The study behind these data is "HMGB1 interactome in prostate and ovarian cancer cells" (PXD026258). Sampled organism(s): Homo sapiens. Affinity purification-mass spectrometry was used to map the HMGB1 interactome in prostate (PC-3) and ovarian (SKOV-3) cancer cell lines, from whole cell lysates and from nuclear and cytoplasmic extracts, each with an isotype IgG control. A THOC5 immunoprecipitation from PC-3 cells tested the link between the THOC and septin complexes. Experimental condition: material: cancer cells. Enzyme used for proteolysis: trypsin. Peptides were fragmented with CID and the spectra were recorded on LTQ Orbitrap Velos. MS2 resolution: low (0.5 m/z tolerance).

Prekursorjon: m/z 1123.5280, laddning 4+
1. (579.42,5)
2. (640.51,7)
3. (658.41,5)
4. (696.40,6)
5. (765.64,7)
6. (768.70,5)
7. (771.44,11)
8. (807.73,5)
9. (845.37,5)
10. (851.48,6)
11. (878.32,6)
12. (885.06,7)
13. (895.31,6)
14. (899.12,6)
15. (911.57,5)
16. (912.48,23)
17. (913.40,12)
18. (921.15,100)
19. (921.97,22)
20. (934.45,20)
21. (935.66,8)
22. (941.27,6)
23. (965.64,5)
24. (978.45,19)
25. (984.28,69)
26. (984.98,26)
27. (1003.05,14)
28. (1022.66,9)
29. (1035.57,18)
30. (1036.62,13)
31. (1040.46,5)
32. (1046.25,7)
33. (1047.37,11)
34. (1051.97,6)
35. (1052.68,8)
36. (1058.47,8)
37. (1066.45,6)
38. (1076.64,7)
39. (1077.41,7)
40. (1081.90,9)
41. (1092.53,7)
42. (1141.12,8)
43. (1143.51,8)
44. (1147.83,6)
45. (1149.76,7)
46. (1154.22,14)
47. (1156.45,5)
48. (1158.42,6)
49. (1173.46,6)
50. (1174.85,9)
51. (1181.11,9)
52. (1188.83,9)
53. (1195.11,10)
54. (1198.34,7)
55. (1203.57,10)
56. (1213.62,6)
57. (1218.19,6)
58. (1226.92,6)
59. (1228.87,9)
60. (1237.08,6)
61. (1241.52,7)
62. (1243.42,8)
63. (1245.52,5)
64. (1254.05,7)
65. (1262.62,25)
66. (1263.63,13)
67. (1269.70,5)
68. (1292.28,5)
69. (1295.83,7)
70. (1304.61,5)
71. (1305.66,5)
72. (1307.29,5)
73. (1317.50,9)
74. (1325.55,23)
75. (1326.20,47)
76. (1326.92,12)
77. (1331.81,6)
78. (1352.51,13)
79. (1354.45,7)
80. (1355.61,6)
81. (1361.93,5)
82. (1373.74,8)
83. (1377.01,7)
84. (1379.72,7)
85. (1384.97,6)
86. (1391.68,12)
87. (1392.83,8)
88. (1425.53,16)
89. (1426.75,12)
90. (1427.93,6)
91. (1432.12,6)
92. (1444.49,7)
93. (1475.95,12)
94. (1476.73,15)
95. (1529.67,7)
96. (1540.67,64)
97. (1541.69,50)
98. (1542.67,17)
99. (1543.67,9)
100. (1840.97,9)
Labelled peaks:
- y15++, 921.15
- y25+++, 984.28
- b13+, 1540.67
- b13+ M+1, 1541.69
- y22++, 1326.20
- y10+, 1262.62
- b23++, 1325.55
- y7+, 934.45
- y8+, 1035.57
- b12+, 1425.53
- y19++, 1154.22
- y10+ M+1, 1263.63
- y8+ M+1, 1036.62
- y11+, 1391.68
- y25++, 1475.95
- y6+, 771.44
- y26+++, 1022.66
- y15+, 1840.97
- y11+ M+1, 1392.83
- b11+, 1354.45
- b10+, 1241.52
- b19++, 1092.53
- b11+ M+1, 1355.61
- y11++, 696.40
- y20++, 1218.19
- y17++, 1051.97
- y5+, 658.41
Top hit: GYFDEEMNRVLADPSDDTKGFFDPNTHENLTYLQLLER selected as M+1
Assignment confidence: 90%
Modified residues: none; Elemental formula: C198H293N51O67S; Calculated mass: 4489.0809 Da; Cleavages seen: 15 of 37; Protein match: Plectin (PLEC, Q15149); Location: 2970-3007; Species: Homo sapiens; Precursor neutral mass: 4490.083 Da (M+1 peak); Residues the ladder does not order: G1-V10, P14-D16, D17-T18, G20-F21, F22-D23, P24-H27, N29-L30, Q34-R38